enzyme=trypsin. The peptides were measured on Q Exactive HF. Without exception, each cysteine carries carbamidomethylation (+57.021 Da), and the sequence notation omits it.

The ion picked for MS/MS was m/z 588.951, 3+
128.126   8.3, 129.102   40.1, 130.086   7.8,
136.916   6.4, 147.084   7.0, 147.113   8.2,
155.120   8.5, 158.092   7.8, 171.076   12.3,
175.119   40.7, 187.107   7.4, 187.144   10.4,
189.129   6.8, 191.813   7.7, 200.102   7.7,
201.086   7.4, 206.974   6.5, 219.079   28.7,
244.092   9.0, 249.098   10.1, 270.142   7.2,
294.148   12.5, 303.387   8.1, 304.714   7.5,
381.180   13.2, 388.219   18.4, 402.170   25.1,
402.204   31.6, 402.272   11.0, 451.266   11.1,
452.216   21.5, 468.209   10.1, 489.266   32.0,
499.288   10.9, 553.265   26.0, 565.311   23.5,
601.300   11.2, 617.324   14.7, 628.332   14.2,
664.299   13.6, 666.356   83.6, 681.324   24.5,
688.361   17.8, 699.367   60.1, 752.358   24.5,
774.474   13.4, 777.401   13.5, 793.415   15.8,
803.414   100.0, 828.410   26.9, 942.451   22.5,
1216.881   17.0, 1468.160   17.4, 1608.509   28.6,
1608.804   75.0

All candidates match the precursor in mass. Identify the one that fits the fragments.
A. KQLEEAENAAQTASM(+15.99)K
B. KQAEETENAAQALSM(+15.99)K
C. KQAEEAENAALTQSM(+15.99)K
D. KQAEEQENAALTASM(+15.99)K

Candidate A. The b and y ion matches total 12 for A, 4 for B, 3 for C and 6 for D.

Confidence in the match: 99%
Explained peaks:
147.113	y1
294.148	y2
381.180	y3
452.216	y4
553.265	y5
681.324	y6
752.358	y7
499.288	b4
628.332	b5
699.367	b6
828.410	b7
942.451	b8
129.102	y1-H2O
130.086	y1-NH3
388.219	y4-CH4SO
489.266	y5-CH4SO
617.324	y6-CH4SO
664.299	y6-NH3
688.361	y7-CH4SO